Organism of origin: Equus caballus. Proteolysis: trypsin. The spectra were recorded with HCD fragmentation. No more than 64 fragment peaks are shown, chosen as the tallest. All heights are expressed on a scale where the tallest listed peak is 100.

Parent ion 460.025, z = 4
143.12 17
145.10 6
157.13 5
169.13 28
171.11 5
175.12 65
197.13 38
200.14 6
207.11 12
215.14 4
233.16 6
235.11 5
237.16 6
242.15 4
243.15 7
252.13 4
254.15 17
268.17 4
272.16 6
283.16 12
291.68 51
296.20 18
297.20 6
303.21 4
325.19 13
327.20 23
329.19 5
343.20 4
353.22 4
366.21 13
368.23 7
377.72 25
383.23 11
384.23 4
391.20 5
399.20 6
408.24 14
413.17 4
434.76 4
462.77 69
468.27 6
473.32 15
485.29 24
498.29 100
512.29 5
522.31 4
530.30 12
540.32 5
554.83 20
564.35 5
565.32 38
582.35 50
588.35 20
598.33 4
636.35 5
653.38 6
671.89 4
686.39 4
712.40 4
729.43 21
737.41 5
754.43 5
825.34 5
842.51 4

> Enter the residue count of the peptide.
It contains 18 residues.

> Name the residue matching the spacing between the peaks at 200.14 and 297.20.
The spacing of 97.06 matches proline (P), whose residue mass is 97.05.

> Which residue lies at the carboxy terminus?
Arginine (R)

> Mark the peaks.
175.12 is y1; 485.29 is y4; 243.15 is y4^2; 582.35 is y5; 291.68 is y5^2; 653.38 is y6; 327.20 is y6^2; 754.43 is y7; 377.72 is y7^2; 462.77 is y9^2; 498.29 is y10^2; 554.83 is y11^2; 671.89 is y13^2; 200.14 is b2; 297.20 is b3; 729.43 is b7; 842.51 is b8; 468.27 is y4-NH3; 565.32 is y5-NH3; 283.16 is y5-NH3^2; 636.35 is y6-NH3; 737.41 is y7-NH3; 564.35 is b6-H2O; 712.40 is b7-NH3; 143.12 is internal-GL-CO; 169.13 is internal-PV-CO; 171.11 is internal-GL; 197.13 is internal-PV; 207.11 is internal-SF-CO; 215.14 is internal-LT; 235.11 is internal-SF; 242.15 is internal-IAG; 252.13 is internal-PPG; 254.15 is internal-GLT-H2O; 272.16 is internal-GLT; 296.20 is internal-PVV; 343.20 is internal-AGLT; 383.23 is internal-PVVS; 408.24 is internal-PPGR; 530.30 is internal-PVVSF

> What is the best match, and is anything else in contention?
AKPVVSFIAGLTAPPGRR (confident, 99%)

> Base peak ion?
m/z 498.29, ion y10^2, the last 10 residues (AGLTAPPGRR), charge 2+.

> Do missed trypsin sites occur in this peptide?
missed=1; after R17.

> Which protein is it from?
Succinate-CoA ligase GDP/ADP-forming subunit alpha (SUCLG1, A0A9L0SYT1), residues 245 to 262 (not unique: other genes encoding it, 1).

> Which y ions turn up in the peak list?
y1, y4, y5, y6, y7, y9, y10, y11 and y13.